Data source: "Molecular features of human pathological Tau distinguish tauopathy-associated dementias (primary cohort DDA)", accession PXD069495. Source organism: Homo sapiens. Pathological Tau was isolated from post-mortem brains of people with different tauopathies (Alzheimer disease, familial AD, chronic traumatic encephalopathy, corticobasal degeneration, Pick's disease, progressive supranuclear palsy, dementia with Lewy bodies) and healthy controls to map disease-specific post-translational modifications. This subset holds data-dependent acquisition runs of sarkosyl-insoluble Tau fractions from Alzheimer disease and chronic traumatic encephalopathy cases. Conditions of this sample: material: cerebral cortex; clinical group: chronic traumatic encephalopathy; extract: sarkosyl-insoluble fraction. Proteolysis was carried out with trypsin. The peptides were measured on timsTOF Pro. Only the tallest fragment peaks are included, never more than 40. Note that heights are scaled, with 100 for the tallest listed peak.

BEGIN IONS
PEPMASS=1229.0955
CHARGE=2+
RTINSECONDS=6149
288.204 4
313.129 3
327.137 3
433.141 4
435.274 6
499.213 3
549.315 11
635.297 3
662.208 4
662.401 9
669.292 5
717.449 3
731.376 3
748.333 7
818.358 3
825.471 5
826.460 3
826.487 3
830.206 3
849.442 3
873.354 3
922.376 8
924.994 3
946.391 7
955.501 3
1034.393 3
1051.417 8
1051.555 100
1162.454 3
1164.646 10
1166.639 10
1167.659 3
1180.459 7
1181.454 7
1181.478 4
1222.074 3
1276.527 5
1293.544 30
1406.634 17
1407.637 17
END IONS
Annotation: [(288.204, "y(2)"), (433.141, "internal C[Propionamide]EE"), (435.274, "y(3)"), (549.315, "y(4)"), (662.401, "y(5)"), (748.333, "b(6)"), (825.471, "y(6)"), (922.376, "b(7)"), (1034.393, "b(8)-NH3"), (1051.417, "b(8)"), (1051.555, "y(8)"), (1162.454, "b(9)-H2O"), (1164.646, "y(9)"), (1180.459, "b(9)"), (1181.454, "b(9) iso1"), (1276.527, "b(10)-NH3"), (1293.544, "b(10)"), (1406.634, "b(11)"), (1407.637, "b(11) iso1")]
Sequence: [Formyl]-VFIMDNC[Propionamide]EELIPEYLNFIR [85%]; or anything else [15%]
Modified residues: formylation on the N-terminus and propionamide on C7
Molecular formula: C112H169N25O33S2
Theoretical neutral mass: 2456.1756 Da
Mass error: +0.3 ppm
Share of listed intensity explained: 77%